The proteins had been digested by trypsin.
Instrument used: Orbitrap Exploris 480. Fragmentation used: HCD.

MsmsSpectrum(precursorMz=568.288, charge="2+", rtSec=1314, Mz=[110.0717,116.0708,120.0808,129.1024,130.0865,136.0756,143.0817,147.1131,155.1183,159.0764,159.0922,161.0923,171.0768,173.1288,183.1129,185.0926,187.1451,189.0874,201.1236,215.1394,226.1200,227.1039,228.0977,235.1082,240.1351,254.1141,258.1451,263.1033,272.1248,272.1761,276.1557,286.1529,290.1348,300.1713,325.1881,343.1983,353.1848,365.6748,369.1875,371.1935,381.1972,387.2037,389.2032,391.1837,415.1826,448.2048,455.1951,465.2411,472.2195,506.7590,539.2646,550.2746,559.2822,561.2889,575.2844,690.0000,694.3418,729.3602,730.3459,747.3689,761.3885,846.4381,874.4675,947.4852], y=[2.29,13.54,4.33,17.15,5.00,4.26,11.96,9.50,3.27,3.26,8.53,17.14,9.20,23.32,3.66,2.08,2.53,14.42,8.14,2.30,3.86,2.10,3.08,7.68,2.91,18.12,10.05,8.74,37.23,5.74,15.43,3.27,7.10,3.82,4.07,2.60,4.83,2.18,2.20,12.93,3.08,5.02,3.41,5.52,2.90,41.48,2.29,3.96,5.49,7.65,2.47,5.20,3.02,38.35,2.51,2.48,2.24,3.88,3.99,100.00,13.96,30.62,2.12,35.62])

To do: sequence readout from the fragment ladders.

Precursor neutral mass is 1134.561 Da (m/z 568.288, charge state 2+).

y ladder, starting at 19.018 for water plus a proton, read from the C-terminus:
y1 147.1131: +128.0953 = K
y2 276.1557: +129.0426 = E
y3 391.1837: +115.0280 = D
y4 448.2048: +57.0211 = G
y5 561.2889: +113.0841 = L/I
y6 747.3689: +186.0800 = W
y7 846.4381: +99.0692 = V
y8 947.4852: +101.0471 = T
Remainder from the last y ion to MH+: 188.08 = a gap that could be S + T

b ladder (N-terminus first), start = proton (1.007):
b2 189.0874: +188.0801 = a gap that could be G + M, or S + T
b3 290.1348: +101.0474 = T
b4 389.2032: +99.0684 = V
b5 575.2844: +186.0812 = W

Reading, N- to C-terminus: (188.0801 Da)TVWLGDEK (unresolved stretches are given as masses). Any L could be I.

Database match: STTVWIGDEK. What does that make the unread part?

The gap of 188.0801 is ST, calculated 188.080.
Its calculated mass is 1134.556 Da, and the precursor gives 1134.561.

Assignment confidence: high, 99%
Identified fragments: 747.3689 is y6, 448.2048 is y4, 561.2889 is y5, 272.1248 is b3-H2O, 947.4852 is y8, 846.4381 is y7, 173.1288 is int(TV-CO), 129.1024 is y1-H2O, 161.0923 is a2, 276.1557 is y2, 189.0874 is b2, 371.1935 is b4-H2O, 258.1451 is y2-H2O, 147.1131 is y1, 171.0768 is b2-H2O, 159.0922 is Imm-W, 201.1236 is int(TV), 290.1348 is b3, 272.1761 is int(WI-CO), 391.1837 is y3, 472.2195 is int(WIGD), 387.2037 is int(TVW), 130.0865 is y1-NH3, 730.3459 is y6-NH3, 465.2411 is y8-H2O++, 729.3602 is y6-H2O, 300.1713 is int(WI), 183.1129 is int(TV-H2O), 389.2032 is b4, 286.1529 is int(VW), 559.2822 is precursor-H2O++, 415.1826 is int(IGDE), 575.2844 is b5, 365.6748 is y6-NH3++